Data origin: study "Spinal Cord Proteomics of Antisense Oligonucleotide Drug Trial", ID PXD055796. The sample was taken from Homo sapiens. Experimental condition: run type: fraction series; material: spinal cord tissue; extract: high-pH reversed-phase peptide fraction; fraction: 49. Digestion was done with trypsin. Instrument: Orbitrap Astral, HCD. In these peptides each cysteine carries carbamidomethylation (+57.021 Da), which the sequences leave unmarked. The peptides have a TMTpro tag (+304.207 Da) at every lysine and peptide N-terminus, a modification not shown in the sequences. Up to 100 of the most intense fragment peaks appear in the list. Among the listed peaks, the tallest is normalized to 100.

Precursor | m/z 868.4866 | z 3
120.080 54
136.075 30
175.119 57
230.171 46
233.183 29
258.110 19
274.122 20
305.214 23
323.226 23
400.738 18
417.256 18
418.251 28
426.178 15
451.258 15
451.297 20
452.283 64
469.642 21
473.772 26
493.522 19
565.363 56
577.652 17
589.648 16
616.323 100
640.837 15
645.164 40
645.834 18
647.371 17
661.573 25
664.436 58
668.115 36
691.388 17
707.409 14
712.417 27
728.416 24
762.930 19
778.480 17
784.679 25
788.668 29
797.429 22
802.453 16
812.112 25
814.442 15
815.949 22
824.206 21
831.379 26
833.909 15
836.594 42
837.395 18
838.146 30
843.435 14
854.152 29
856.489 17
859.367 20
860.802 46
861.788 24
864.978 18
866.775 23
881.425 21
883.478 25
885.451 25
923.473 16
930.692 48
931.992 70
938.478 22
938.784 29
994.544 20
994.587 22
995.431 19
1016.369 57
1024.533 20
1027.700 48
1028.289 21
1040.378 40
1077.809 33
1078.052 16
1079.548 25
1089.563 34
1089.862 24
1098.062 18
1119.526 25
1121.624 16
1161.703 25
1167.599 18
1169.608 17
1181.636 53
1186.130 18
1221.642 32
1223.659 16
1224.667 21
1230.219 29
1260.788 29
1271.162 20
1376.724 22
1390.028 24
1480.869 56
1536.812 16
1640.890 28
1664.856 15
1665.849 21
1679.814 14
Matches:
#1 FLVNGQCGYVLKPACLR, 0.99
Modified residues: only the fixed ones
Chemical formula: C105[13C]14H193N27[15N]4O29S2
Mass error: +0.3 ppm
Matched intensity: 24%
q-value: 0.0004
Observed mass: 2602.438 Da
Peak assignments: y5 616.323; b1 452.283; b3 664.436; y1 175.119; y10 1480.869; b2 565.363; imm. F 120.080; imm. Y 136.075; y8 1260.788; y11 1640.890; y9^2 712.417; y7 1161.703; whole tag 305.214; b12^2 994.587; b4 778.480